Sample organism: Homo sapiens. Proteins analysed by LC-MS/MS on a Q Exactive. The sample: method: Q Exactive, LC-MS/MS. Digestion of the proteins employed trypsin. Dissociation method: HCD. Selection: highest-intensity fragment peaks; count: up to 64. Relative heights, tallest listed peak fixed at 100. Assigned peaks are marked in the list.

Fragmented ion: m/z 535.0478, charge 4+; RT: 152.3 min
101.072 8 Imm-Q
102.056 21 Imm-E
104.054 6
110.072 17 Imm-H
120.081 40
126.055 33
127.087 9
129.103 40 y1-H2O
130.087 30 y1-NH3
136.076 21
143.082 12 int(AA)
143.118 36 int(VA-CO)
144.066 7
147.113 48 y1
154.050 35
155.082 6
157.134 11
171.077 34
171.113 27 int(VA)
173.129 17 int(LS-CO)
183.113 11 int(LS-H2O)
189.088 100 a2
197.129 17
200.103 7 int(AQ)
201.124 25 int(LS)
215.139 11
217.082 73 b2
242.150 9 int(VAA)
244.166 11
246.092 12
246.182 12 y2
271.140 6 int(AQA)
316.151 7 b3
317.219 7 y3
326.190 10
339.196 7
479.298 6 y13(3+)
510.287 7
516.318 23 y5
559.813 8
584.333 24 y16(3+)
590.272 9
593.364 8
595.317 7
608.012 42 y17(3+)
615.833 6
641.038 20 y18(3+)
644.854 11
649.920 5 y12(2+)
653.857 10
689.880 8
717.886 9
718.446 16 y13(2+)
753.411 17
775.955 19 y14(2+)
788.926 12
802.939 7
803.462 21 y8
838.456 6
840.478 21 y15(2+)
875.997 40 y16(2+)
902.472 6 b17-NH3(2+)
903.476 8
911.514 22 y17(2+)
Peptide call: SEVAAEN[Deamidated]HLRLLSTVAQAVK - confident, 99%
Formula: C92H157N27O31
Share of listed intensity explained: 66%
Bonds covered: 12 of 19
Measured neutral mass: 2136.162 Da
Order not fixed by the main ion series: S1-E2, L9-L12, S13-V15, A16-Q17